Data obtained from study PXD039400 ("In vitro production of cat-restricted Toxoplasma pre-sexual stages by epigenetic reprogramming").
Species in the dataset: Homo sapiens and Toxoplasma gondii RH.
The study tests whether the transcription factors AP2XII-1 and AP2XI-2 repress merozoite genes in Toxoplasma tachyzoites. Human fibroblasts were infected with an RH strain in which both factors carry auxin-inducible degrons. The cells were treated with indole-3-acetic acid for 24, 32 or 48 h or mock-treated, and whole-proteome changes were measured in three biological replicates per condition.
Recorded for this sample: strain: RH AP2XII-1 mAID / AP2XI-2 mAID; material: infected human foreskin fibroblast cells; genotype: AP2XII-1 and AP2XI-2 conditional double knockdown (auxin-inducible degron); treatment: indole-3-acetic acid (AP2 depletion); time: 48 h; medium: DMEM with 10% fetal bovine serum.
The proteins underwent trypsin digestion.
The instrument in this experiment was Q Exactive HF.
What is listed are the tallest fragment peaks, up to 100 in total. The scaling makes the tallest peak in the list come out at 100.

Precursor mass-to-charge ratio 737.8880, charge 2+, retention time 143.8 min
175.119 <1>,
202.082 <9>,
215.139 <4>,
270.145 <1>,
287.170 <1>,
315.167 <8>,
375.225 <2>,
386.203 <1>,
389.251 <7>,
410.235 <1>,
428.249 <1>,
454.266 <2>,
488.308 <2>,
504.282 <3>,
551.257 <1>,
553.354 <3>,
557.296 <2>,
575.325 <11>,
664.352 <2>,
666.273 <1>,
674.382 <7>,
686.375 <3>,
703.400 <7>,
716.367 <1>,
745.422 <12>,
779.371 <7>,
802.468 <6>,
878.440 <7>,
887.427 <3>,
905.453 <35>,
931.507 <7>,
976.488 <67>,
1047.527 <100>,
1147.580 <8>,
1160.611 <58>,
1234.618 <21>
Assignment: SNILAAC[Carbamidomethyl]AVADTLR (0.99)
Molecular formula: C61H107N19O21S
Monoisotopic mass: 1473.7610 Da
Precursor error: +0.3 ppm
Bond coverage: 10 of 13
Source protein: T-complex protein 1 subunit epsilon (BN1205_047080, B9PUM9)
Species: Toxoplasma gondii
Neutral mass: 1473.761 Da
Residues the ladder does not order: S1-N2, V9-A10, T12-L13
What each peak is:
y1: 175.119
y3: 389.251
y4: 504.282
y6: 674.382
y7: 745.422
y8: 905.453
y9: 976.488
y10: 1047.527
y11: 1160.611
b2: 202.082
b3: 315.167
b4: 428.249
a3: 287.170
int TL: 215.139
Likely interfering peptide: ELSTDEVQSLLDK (2+, m/z 738.88): y3 375.225, y4 488.308, y6 703.400, y7 802.468, y8 931.507, y10 1147.580, y11 1234.618